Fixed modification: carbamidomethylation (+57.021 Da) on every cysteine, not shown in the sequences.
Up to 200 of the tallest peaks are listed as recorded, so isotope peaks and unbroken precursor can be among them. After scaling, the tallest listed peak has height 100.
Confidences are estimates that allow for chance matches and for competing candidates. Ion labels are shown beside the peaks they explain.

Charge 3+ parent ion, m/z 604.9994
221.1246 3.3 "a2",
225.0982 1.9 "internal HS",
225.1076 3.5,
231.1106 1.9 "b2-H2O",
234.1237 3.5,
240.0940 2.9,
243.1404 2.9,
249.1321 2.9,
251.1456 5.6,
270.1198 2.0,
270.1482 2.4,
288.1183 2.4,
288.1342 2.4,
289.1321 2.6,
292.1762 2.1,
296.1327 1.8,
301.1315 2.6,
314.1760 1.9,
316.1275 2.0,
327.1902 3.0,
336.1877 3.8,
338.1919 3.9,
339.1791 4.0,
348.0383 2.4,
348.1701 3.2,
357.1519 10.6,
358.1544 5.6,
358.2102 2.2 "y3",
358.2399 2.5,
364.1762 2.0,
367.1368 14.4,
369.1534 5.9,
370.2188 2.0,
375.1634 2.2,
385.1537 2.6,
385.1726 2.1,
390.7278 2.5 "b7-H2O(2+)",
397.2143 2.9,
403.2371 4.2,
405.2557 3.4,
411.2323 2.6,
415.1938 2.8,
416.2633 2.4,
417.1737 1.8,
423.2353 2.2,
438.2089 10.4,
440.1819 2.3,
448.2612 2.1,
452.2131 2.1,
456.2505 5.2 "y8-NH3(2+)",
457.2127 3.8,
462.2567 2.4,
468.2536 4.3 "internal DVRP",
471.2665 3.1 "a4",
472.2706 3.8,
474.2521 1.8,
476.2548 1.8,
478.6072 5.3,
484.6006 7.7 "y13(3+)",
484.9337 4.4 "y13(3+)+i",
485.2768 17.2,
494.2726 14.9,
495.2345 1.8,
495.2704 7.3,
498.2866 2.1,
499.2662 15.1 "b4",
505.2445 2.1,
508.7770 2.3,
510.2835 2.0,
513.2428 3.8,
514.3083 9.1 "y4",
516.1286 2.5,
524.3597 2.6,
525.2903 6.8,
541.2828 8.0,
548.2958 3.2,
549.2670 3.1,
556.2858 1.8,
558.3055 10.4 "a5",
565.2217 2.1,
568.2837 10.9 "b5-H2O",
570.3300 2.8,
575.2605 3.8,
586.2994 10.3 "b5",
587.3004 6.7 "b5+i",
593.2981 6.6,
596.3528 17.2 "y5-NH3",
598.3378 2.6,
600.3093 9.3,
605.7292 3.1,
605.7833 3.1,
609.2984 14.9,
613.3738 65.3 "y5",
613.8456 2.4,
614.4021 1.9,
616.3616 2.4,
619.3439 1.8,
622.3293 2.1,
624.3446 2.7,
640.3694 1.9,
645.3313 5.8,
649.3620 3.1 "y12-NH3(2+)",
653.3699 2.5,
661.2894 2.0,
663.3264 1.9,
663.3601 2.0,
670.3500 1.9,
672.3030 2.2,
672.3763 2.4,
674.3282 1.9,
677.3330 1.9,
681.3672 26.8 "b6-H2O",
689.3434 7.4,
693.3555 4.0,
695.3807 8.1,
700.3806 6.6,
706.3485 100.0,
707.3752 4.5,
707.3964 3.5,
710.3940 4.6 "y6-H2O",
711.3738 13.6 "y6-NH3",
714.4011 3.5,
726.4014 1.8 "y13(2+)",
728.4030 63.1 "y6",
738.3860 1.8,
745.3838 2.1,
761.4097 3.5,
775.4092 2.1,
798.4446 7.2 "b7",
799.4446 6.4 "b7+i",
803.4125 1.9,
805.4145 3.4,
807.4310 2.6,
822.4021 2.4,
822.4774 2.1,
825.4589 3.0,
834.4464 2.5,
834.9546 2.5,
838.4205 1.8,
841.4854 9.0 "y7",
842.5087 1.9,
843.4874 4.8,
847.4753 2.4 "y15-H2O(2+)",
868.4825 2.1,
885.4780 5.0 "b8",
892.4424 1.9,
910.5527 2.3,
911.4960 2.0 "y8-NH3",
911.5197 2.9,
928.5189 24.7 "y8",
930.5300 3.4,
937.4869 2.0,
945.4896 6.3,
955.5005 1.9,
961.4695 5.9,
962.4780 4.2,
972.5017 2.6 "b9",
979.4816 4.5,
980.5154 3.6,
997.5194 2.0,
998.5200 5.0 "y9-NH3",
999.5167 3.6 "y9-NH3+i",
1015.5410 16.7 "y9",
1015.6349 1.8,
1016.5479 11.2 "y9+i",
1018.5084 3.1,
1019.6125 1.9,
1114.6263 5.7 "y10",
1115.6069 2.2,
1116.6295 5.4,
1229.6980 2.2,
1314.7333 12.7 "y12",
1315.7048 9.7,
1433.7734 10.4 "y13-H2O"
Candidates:
- TFLHSIVSSLDVRPNK | 99%
PTMs: none
Formula: C81H133N23O24
Monoisotopic mass: 1811.9894 Da
Matched intensity: 42%
Cleavages seen: 11 of 15
Observed mass: 1811.976 Da
Order not fixed by the main ion series: T1-L3, P14-K16

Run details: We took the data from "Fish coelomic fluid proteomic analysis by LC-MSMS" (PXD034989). Enzymatic digestion was performed using trypsin. The experiment used timsTOF Pro as its mass spectrometer.